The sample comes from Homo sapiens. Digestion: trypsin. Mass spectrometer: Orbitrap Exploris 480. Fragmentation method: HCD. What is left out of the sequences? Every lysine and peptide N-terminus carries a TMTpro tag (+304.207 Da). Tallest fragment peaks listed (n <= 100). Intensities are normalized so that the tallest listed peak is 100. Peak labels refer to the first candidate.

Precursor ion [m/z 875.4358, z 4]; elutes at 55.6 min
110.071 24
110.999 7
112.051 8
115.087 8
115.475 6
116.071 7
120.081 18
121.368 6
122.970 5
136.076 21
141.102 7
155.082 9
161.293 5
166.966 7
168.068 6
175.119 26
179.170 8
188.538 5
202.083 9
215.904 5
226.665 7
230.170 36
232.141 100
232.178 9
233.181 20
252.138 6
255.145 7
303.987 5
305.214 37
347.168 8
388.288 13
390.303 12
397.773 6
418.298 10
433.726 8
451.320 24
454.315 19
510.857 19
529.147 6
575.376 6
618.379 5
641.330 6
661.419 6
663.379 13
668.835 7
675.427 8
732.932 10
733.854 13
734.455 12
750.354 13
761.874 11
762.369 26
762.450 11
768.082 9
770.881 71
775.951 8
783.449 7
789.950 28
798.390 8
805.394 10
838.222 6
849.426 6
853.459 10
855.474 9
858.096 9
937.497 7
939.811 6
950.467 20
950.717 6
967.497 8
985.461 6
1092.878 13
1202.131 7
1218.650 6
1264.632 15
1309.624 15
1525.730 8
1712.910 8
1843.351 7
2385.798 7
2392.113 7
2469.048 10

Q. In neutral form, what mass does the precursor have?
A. The calculation (m/z − 1.00728) × 4 returns 3497.714 Da.

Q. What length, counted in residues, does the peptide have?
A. Its length is 25 residues.

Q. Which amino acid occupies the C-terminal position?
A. Arginine (R)

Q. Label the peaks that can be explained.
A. y_1 175.119, y_2 232.141, y_3 347.168, y_4^2 252.138, y_7^2 433.726, y_8 967.497, y_11^2 641.330, b_2^2 397.773, b_3^2 454.315, b_4^2 510.857, b_5^2 575.376, b_8^2 732.932, b_9^2 789.950, y_6-NH3 750.354, y_7-NH3 849.426, y_8-NH3 950.467, y_11-NH3 1264.632, immonium Y 136.076, intact tag 305.214

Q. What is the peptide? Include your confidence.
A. GKLIEAEDNM[+15.9949]NCQM[+15.9949]SNITVTYRDGR (0.99)

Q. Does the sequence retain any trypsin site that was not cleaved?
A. Missed sites: 2, after K2 and R22.

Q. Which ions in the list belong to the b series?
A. b2, b3, b4, b5, b8 and b9.